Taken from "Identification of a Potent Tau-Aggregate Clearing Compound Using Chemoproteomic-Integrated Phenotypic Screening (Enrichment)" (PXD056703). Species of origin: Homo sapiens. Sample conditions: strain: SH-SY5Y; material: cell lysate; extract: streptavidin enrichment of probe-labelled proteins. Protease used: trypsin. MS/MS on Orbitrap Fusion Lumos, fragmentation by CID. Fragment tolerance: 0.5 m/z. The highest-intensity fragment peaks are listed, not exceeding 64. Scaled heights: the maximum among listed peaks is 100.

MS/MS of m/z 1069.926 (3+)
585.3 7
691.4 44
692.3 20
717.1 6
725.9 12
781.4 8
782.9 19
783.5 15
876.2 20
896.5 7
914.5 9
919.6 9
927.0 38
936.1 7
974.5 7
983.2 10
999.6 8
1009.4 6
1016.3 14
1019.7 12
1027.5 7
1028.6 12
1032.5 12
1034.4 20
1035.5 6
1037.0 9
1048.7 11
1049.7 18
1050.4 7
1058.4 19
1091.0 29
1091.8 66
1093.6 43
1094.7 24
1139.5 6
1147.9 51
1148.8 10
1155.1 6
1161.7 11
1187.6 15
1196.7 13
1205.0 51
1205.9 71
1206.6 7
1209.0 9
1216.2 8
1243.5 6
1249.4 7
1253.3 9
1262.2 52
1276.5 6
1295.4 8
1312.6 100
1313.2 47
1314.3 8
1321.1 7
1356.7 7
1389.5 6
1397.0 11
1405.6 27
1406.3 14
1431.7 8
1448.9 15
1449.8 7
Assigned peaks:
b(5): 585.3
y(7)-H2O: 691.4
y(7)-H2O isotope: 692.3
y(12)^2: 725.9
b(7)-H2O: 781.4
y(13)^2: 782.9
y(14)^2: 876.2
b(8)-H2O: 896.5
b(8): 914.5
y(15)^2: 927.0
y(16)^2: 983.2
a(9): 999.6
b(9): 1027.5
y(26)^3: 1032.5
b(16)^2: 1058.4
y(18)^2: 1091.0
y(11): 1093.6
y(11) isotope: 1094.7
y(19)^2: 1147.9
y(20)^2: 1205.0
b(19)^2: 1206.6
b(11): 1243.5
y(21)^2: 1262.2
y(22)^2: 1312.6
b(12): 1356.7
y(23)^2: 1405.6
ID: LGDLWTLDIDTLTWNK(tmt)PSLSGVAPLPR
Estimated probability: 0.99
Alternatives: none in contention
Modifications: a TMT 6/10/11-plex tag on K16
Elemental formula: C145[13C]4H236N35[15N]O42
Intensity explained: 55%
Cleavages seen: 14 of 26
Protein's organism: Homo sapiens
Order not fixed by the main ion series: G2-L4, D10-T11, P17-L19, S20-R27